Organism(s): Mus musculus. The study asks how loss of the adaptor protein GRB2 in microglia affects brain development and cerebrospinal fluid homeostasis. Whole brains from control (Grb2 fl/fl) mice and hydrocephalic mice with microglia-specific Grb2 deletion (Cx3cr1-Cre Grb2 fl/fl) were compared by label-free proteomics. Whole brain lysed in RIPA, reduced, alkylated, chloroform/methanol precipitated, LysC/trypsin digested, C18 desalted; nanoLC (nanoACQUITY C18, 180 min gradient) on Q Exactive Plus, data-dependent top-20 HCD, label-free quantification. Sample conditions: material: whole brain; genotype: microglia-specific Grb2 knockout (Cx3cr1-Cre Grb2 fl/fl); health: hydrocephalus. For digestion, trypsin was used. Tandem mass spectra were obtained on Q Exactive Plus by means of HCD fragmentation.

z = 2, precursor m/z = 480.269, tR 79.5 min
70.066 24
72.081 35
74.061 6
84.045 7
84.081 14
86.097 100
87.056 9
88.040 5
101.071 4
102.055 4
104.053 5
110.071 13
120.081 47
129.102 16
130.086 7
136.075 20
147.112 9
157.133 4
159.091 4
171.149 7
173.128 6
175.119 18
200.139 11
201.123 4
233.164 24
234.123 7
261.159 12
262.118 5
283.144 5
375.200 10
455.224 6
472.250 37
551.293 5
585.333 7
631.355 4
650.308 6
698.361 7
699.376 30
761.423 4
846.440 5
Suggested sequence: LFNIPAER
Conf.: near certain
Elemental formula: C44H70N12O12
Explained intensity: 64%
Backbone bonds with an ion: 6 of 7
Organism: Mus musculus
Peak annotations: Imm-P at 70.066; Imm-E-H2O at 84.045; Imm-L/I at 86.097; Imm-N at 87.056; Imm-E at 102.055; Imm-F at 120.081; y1 at 175.119; a2 at 233.164; internal FN-CO at 234.123; b2 at 261.159; internal FN at 262.118; b3 at 375.200; y4-NH3 at 455.224; y4 at 472.250; b5 at 585.333; y6 at 699.376; y7 at 846.440